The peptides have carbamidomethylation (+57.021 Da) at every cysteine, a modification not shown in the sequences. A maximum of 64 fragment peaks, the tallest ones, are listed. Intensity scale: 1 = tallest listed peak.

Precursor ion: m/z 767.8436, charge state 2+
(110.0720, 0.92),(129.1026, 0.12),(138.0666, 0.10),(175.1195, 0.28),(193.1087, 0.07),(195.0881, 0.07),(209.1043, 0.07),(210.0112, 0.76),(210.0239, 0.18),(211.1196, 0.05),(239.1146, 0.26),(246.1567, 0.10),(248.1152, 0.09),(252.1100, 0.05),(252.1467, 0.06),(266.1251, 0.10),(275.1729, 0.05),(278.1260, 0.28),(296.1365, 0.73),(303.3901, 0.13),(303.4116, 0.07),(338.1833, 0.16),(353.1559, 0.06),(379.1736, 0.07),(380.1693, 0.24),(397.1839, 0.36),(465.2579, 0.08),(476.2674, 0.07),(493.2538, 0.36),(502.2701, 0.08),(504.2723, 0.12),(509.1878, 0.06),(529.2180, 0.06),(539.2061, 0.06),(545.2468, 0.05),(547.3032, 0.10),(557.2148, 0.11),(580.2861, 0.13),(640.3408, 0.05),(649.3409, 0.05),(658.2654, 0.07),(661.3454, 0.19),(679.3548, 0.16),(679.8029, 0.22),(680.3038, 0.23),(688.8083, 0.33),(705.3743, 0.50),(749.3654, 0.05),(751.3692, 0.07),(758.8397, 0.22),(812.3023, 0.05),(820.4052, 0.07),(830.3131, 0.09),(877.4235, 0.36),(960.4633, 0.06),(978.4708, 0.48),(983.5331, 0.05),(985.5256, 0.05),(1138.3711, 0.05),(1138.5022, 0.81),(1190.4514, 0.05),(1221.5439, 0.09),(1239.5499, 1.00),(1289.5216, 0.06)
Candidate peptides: {"SAHTCTGDGTAMVAR": "secure, 99%"}
Formula: C59H99N21O23S2
Calculated mass: 1533.6664 Da
Mass error: +4.1 ppm
Share of listed intensity explained: 68%
Backbone bonds with an ion: 12 of 14
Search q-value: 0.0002
Organism: Drosophila melanogaster
Marked peaks:
* 110.0720 = imm H
* 175.1195 = y1
* 209.1043 = internal-AH
* 211.1196 = internal-HT-CO
* 239.1146 = internal-HT
* 246.1567 = y2
* 278.1260 = b3-H2O
* 296.1365 = b3
* 379.1736 = b4-H2O
* 397.1839 = b4
* 476.2674 = y4
* 529.2180 = a5
* 539.2061 = b5-H2O
* 547.3032 = y5
* 557.2148 = b5
* 658.2654 = b6
* 679.8029 = y13-H2O²⁺
* 680.3038 = y13-H2O²⁺ 13C
* 688.8083 = y13²⁺
* 705.3743 = y7
* 758.8397 = prec-H2O²⁺
* 812.3023 = b8-H2O
* 820.4052 = y8
* 830.3131 = b8
* 877.4235 = y9
* 960.4633 = y10-H2O
* 978.4708 = y10
* 1138.5022 = y11
* 1190.4514 = b12
* 1221.5439 = y12-H2O
* 1239.5499 = y12
* 1289.5216 = b13

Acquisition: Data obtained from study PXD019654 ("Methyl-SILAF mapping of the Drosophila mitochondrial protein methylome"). The sample under study is from Drosophila melanogaster. Enzymatic digestion was performed using trypsin. The spectra were recorded with HCD fragmentation.